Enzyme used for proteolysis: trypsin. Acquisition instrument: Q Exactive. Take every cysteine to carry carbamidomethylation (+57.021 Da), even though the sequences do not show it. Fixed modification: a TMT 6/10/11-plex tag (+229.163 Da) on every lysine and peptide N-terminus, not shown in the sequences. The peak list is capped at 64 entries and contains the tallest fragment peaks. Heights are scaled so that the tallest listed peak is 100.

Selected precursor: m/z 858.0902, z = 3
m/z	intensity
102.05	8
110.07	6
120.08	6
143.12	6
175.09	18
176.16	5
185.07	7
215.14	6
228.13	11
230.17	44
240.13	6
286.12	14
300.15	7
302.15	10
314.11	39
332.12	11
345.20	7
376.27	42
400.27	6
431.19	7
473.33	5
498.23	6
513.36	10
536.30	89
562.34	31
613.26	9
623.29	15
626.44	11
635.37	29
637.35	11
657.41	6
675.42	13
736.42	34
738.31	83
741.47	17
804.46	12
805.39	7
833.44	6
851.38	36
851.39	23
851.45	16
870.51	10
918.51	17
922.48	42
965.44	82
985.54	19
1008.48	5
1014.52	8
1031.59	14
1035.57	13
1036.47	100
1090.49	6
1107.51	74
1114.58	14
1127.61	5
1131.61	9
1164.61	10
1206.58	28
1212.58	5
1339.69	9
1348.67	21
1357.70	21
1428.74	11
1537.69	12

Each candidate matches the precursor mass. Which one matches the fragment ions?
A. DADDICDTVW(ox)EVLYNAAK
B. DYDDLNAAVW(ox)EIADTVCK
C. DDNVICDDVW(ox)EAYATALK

Answer: B
How many b and y ions match? 2 for A, 17 for B and 2 for C.

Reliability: 90%
Annotation: E immonium at 102.05, LN internal at 228.13, whole tag at 230.17, IAD internal at 300.15, VW(ox) internal at 302.15, W(ox)E-18 internal at 314.11, W(ox)E internal at 332.12, b1 at 345.20, y1 at 376.27, VW(ox)E internal at 431.19, y2 at 536.30, b3 at 623.29, y3 at 635.37, y4 at 736.42, b4 at 738.31, y5-18 at 833.44, b5 at 851.39, y5 at 851.45, y6 at 922.48, b6 at 965.44, a7 at 1008.48, y7 at 1035.57, b7 at 1036.47, b8-17 at 1090.49, b8 at 1107.51, y8 at 1164.61, b9 at 1206.58, y9-18 at 1348.67, b11 at 1537.69